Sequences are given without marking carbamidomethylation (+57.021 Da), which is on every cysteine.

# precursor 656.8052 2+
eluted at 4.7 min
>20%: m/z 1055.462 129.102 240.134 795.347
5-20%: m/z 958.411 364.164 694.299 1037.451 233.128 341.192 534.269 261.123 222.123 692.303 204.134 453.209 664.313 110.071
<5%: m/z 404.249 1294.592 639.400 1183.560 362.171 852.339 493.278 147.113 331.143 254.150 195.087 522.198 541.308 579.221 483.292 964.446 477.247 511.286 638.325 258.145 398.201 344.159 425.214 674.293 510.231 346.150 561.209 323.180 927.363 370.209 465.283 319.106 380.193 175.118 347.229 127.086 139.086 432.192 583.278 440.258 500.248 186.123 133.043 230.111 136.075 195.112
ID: EKPYTCGICGK
Reliability: 0.99
PTMs: only the fixed ones; Calculated monoisotopic mass: 1311.5951 Da; Precursor mass error: +0.5 ppm; Explained intensity: 79%; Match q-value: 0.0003; Measured neutral mass: 1311.596 Da; Order not fixed by the main ion series: none
Fragment matches: 129.102: y1-H2O+, 133.043: imm C(cam), 136.075: imm Y, 147.113: y1+, 186.123: y2-H2O+, 204.134: y2+, 233.128: int PY-CO, 240.134: b2-H2O+, 258.145: b2+, 261.123: int PY, 319.106: int TCG, 331.143: int CGI, 344.159: int PYT-H2O, 362.171: int PYT, 364.164: y3+, 432.192: int TCGI, 477.247: y4+, 500.248: b4-H2O+, 522.198: int PYTC, 534.269: y5+, 579.221: int PYTCG, 583.278: y10-H2O++, 692.303: int PYTCGI, 694.299: y6+, 795.347: y7+, 958.411: y8+, 1037.451: y9-H2O+, 1055.462: y9+, 1183.560: y10+

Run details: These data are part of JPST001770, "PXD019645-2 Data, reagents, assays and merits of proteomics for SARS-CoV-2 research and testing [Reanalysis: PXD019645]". Enzyme used for proteolysis: trypsin. The data come from Orbitrap Fusion Lumos.